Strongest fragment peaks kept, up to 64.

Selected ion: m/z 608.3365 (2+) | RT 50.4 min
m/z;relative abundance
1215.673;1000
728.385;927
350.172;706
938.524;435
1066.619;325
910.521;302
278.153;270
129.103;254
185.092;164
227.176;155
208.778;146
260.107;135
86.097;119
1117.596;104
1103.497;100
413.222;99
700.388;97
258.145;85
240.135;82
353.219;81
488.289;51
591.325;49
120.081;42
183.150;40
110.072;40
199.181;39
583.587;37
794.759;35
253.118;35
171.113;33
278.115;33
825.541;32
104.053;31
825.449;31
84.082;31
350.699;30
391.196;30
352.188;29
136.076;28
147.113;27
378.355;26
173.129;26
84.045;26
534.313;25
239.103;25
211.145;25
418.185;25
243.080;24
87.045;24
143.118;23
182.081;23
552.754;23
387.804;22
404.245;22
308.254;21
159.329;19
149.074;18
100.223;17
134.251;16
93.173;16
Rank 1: SRLAYHPLKM [95%]
PTMs: none; Protein: Protein Niban 2 (NIBAN2, Q96TA1); Protein's organism: Homo sapiens; Observed mass: 1214.658 Da
Assignments: 84.082 (Imm-K-NH3) | 86.097 (Imm-L/I) | 104.053 (Imm-M) | 110.072 (Imm-H) | 136.076 (Imm-Y) | 278.153 (y2) | 413.222 (b7^2) | 488.289 (y4) | 591.325 (b5) | 700.388 (a6) | 728.385 (b6) | 910.521 (a8) | 938.524 (b8) | 1066.619 (b9) | 1215.673 (prec)

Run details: The sample was sourced from Homo sapiens. The sample: material: lung tumor tissue; clinical group: non-small cell lung carcinoma; extract: MHC class I immunoprecipitation (W6/32), eluted peptides. These are peptides measured without any protease digest. Recorded on orbitrap.